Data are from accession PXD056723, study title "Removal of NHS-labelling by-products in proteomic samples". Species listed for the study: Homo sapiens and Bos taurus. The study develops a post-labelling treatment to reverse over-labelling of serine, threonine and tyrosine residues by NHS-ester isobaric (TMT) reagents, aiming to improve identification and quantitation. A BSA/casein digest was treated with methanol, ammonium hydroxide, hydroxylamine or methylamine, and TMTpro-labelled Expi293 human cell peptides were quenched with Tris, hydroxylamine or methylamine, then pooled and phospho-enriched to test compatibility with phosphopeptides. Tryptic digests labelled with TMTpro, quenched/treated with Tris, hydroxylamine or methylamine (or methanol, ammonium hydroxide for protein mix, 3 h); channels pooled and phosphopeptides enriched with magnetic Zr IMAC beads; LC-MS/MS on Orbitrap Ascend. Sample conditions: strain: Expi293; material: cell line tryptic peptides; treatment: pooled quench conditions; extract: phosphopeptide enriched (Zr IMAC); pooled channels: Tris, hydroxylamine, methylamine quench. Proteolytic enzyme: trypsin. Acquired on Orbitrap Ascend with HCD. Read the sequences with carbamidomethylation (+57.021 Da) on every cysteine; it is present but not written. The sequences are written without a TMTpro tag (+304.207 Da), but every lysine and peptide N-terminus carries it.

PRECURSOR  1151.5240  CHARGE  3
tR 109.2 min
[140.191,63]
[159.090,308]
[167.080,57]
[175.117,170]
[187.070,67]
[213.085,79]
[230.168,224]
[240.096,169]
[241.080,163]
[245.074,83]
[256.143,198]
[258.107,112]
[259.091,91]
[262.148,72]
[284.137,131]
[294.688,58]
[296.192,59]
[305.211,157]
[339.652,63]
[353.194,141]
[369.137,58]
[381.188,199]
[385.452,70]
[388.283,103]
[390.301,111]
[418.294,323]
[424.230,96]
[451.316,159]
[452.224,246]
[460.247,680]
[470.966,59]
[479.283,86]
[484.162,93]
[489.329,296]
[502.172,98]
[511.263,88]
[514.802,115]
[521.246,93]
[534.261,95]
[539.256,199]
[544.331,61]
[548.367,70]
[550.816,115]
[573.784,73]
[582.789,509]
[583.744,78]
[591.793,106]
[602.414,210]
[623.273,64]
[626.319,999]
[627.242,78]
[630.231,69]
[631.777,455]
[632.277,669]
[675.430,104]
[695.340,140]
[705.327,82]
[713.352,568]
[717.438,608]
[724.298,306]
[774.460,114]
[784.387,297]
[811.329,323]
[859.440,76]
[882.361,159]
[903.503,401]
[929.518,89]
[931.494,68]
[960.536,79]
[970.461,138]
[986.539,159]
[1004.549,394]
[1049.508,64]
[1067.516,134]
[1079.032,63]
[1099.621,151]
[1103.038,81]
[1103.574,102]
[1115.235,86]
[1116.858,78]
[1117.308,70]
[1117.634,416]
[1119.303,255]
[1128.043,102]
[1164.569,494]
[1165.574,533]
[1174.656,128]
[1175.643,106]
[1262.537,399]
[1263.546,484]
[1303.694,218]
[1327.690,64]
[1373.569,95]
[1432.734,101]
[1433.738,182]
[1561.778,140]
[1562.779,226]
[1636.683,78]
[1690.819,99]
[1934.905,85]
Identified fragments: y1+ (175.117); y2+ (262.148); y4+ (460.247); y5+ (627.242); y6+ (724.298); y7+ (811.329); y8+ (882.361); y11+ (1262.537); y11++ (631.777); b1+ (418.294); b2+ (489.329); b3+ (602.414); b4+ (717.438); b5+ (774.460); b6+ (903.503); b7+ (1004.549); b8+ (1117.634); b9+ (1174.656); b10+ (1303.694); b11+ (1432.734); b12+ (1561.778); y6-H3PO4+ (626.319); y7-H3PO4+ (713.352); y8-H3PO4+ (784.387); y9-H3PO4+ (970.461); y10-H3PO4+ (1067.516); y10-H3PO4++ (534.261); y11-H3PO4+ (1164.569); y11-H3PO4++ (582.789); y12-NH3+ (1373.569); b7-H2O+ (986.539); b8-H2O+ (1099.621); a1+ (390.301); internal GE (187.070); internal EQ-H2O (240.096); internal EE-H2O (241.080); internal ED (245.074); internal PW-CO (256.143); internal EQ (258.107); internal EE (259.091); internal PW (284.137); internal PPW (381.188); internal PPWA (452.224); internal EQED (502.172); internal PPWAS (539.256); immonium W (159.090); tag ion (305.211); y11++ 13C (632.277); y11-H3PO4+ 13C (1165.574); y11+ 13C (1263.546); b12+ 13C (1562.779)
Possible identities:
1) LALDGETLGEEEQEDEQPPWASPS(+79.97)PTSR | 0.99
Bonds covered: 20 of 27
Observed mass: 3451.550 Da
Stretches of unproven order: Q13-Q17, P18-W20, P25-T26